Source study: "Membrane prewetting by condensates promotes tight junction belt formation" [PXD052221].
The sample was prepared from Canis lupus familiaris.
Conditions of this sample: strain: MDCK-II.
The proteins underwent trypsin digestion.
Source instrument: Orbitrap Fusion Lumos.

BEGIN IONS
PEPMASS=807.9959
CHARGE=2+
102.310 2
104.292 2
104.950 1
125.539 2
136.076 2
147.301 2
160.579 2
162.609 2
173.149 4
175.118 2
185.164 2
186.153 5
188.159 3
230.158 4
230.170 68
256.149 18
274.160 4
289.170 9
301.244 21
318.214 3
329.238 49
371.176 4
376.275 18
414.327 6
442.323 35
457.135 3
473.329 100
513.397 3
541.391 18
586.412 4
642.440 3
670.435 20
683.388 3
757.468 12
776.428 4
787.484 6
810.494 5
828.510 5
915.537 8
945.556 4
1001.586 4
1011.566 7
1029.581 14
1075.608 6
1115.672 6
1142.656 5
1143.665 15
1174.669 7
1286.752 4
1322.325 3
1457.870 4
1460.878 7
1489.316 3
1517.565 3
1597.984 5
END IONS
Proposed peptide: (tmt)-VIVESASNIPK(tmt) 0.99
Modifications: a TMT 6/10/11-plex tag on the N-terminus and a TMT 6/10/11-plex tag on K11
Calculated monoisotopic mass: 1613.9758 Da
Error: +0.9 ppm
Matched intensity: 75%
Cleavages seen: 10 of 10
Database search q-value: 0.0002
Source protein: Myoferlin (MYOF, A0A8C0N0J5)
Protein's organism: Canis lupus
Observed mass: 1613.977 Da
Stretches of unproven order: none
Peaks accounted for: intact tag = 230.170, a1+ = 301.244, b1+ = 329.238, y1+ = 376.275, a2+ = 414.327, b2+ = 442.323, y2+ = 473.329, a3+ = 513.397, b3+ = 541.391, y3+ = 586.412, a4+ = 642.440, b4+ = 670.435, b5+ = 757.468, y5+ = 787.484, b6-H2O+ = 810.494, b6+ = 828.510, b7+ = 915.537, y7+ = 945.556, a8+ = 1001.586, b8-H2O+ = 1011.566, b8+ = 1029.581, b9+ = 1142.656, y10+ = 1286.752